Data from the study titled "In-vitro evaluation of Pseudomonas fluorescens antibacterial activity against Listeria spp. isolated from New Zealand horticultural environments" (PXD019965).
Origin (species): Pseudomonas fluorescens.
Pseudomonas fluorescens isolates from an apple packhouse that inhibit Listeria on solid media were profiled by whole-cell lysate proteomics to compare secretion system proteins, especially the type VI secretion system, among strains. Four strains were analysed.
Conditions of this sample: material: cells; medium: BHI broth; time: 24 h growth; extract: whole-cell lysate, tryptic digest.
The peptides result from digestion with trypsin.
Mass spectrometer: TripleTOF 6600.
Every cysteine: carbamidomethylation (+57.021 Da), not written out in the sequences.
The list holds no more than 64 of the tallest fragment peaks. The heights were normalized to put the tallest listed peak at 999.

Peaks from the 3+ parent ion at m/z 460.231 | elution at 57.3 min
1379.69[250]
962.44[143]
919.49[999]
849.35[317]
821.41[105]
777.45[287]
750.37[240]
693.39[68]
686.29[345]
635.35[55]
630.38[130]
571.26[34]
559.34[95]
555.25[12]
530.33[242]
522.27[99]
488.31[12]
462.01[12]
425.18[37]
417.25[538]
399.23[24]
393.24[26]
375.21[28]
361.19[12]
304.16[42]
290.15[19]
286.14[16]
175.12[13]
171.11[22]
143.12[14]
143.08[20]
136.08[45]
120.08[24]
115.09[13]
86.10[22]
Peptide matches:
  MREPGDYLIER, 99%
PTMs: none | Molecular formula: C59H95N17O19S | Monoisotopic mass: 1377.6711 Da | Matched intensity: 43% | Backbone bonds with an ion: 6 of 10 | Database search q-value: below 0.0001 | Precursor neutral mass: 1377.671 Da
Peak labels: 175.12: y1, 304.16: y2, 417.25: y3, 530.33: y4, 693.39: y5, 571.26: b5, 286.14: b5^2+, 686.29: b6, 849.35: b7, 425.18: b7^2+, 962.44: b8, 86.10: immonium L/I, 136.08: immonium Y